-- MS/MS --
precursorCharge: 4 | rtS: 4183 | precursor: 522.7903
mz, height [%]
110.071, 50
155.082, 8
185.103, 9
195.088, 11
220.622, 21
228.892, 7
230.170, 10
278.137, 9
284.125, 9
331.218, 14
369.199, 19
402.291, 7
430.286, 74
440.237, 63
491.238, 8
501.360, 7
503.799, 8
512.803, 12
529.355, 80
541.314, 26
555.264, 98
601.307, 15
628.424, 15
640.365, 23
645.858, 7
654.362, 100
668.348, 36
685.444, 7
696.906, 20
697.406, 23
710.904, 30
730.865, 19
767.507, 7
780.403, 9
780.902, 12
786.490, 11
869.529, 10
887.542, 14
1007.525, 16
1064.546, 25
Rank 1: (+229.16)-TVVVGTTHGPEILDAHRG [almost certain, 99%]
PTMs: a TMT 6/10/11-plex tag on the N-terminus | Molecular formula: C88[13C]4H151N26[15N]O28 | Calculated monoisotopic mass: 2087.1326 Da | Precursor error: -0.3 ppm | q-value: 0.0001 | From protein: Ribose-5-phosphate isomerase A (rpiA, A0AAP8LUV6) | Species: Lacticaseibacillus rhamnosus | Neutral mass: 2087.132 Da
Peaks accounted for:
- 110.071: imm. H
- 155.082: internal GP
- 185.103: y_3++
- 195.088: internal HG
- 220.622: y_4++
- 230.170: intact tag
- 278.137: y_5++
- 284.125: internal GPE
- 331.218: b_1
- 369.199: y_3
- 402.291: a_2
- 430.286: b_2
- 440.237: y_4
- 501.360: a_3
- 503.799: b_8-H2O++
- 512.803: b_8++
- 529.355: b_3
- 541.314: b_9++
- 555.264: y_5
- 601.307: y_11++
- 628.424: b_4
- 654.362: b_11++
- 668.348: y_6
- 685.444: b_5
- 710.904: b_12++
- 730.865: y_14++
- 780.403: y_15++
- 780.902: y_15++ isotope
- 786.490: b_6
- 869.529: b_7-H2O
- 887.542: b_7
- 1007.525: y_9
- 1064.546: y_10

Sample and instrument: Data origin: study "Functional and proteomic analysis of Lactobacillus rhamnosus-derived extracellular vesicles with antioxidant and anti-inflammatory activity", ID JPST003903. Species sampled: Lacticaseibacillus rhamnosus. Conditions of this sample: strain: BS-Pro-8 (KCTC 15876BP); material: bacterial vesicles (extracellular vesicles and cell-derived vesicles, pooled); method: TMT 6-plex, nano-LC C18, Orbitrap Exploris 480; tmt channels: extracellular vesicles and cell-derived vesicles. Enzyme: trypsin. The spectra were recorded with HCD fragmentation.